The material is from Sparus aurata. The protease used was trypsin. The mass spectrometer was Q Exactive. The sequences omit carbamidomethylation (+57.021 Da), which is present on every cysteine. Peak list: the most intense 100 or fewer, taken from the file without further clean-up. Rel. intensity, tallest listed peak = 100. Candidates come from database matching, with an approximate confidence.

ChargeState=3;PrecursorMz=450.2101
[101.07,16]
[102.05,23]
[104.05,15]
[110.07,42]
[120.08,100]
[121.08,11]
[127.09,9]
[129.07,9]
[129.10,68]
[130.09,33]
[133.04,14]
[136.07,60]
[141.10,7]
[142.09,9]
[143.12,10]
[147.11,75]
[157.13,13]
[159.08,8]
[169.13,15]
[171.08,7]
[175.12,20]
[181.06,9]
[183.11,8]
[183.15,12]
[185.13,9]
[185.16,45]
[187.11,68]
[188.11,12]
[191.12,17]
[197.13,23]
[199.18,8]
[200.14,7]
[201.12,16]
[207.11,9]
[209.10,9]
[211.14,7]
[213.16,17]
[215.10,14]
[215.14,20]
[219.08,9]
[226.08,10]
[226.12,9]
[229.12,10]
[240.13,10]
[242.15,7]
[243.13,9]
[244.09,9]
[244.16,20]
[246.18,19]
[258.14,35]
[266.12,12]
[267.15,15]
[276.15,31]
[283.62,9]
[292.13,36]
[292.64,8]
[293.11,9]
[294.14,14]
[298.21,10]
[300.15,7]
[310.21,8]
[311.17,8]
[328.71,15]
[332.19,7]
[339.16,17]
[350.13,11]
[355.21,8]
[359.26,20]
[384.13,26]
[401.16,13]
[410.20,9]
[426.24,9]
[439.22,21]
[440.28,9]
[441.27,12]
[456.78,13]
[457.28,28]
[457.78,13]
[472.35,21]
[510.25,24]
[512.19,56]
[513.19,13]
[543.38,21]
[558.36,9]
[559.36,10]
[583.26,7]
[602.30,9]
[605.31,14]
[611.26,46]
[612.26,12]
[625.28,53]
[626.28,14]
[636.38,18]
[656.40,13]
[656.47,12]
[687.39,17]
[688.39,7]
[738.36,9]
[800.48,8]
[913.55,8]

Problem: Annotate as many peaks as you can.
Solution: 147.11 y1 +K, 276.15 y2 +E, 439.22 y3 +Y, 510.25 y4 +A, 625.28 y5 +D, 738.36 y6 +L, 384.13 b3 +DMH, 512.19 b4 +Q, 611.26 b5 +V, 129.10 y1-H2O, 130.09 y1-NH3, 258.14 y2-H2O, 219.08 a2, 583.26 a5, 300.15 int LDA, 350.13 int DAY, 101.07 imm. Q, 102.05 imm. E, 104.05 imm. M, 110.07 imm. H, 136.07 imm. Y, 513.19 b4 iso1, 612.26 b5 iso1, 626.28 y5 iso1

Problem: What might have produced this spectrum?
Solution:
  DMHQVLDAYEK 0.99
Probably co-isolated: LPVIQCPLAHAK/3 at m/z 449.59, with 211.14 b2, 310.21 b3, 355.21 y3, 426.24 y4, 636.38 y6